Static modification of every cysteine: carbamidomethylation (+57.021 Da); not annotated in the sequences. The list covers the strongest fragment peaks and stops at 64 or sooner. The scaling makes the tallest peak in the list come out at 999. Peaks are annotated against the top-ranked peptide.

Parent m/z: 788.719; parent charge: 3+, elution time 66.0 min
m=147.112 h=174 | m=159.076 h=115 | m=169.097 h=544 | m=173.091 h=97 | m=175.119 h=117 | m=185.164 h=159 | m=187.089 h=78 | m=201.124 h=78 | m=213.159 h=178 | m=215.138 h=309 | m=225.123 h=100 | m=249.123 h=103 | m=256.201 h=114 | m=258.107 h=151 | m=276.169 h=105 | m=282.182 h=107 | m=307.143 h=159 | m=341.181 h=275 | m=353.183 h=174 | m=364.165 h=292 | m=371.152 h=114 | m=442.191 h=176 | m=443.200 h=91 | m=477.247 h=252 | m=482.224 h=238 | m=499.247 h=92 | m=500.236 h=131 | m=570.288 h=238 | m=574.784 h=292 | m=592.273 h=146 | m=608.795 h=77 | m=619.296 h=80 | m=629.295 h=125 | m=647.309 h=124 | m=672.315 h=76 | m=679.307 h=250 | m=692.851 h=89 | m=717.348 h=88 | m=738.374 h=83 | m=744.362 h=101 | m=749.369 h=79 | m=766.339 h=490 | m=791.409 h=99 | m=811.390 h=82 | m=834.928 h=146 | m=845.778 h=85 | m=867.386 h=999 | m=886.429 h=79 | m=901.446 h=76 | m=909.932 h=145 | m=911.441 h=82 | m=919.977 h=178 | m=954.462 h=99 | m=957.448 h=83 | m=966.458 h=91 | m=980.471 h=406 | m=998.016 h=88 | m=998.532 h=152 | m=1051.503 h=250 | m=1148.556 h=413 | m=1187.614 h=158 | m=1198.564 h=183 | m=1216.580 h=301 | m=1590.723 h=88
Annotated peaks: 147.112 = y1, 307.143 = y2, 364.165 = y3, 477.247 = y4, 592.273 = y5, 679.307 = y6, 766.339 = y7, 867.386 = y8, 980.471 = y9, 1051.503 = y10, 1148.556 = y11, 574.784 = y11^2, 500.236 = b4, 647.309 = b5, 1216.580 = b11, 608.795 = b11^2, 225.123 = b2-H2O, 353.183 = b3-H2O, 482.224 = b4-H2O, 629.295 = b5-H2O, 1198.564 = b11-H2O, 215.138 = a2, 159.076 = internal-AS, 169.097 = internal-PA, 258.107 = internal-QE, 276.169 = internal-FK, 282.182 = internal-PAI, 442.191 = internal-PASDA
Assignment: ELQEFKPASDAPAITSSDLGCK (99%)
Mods: only the fixed ones
Calculated mass: 2363.1315 Da
Cleavages seen: 13 of 21

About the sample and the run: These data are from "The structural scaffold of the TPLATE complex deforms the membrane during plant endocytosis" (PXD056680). In terms of species, the sample is from Arabidopsis thaliana. Purified TPLATE complex crosslinked with DSSO in solution, reduced, alkylated, Trypsin/LysC digested; nanoLC on 50 cm μPAC C18 column, Orbitrap Fusion Lumos data-dependent acquisition with stepped HCD. Enzyme: trypsin.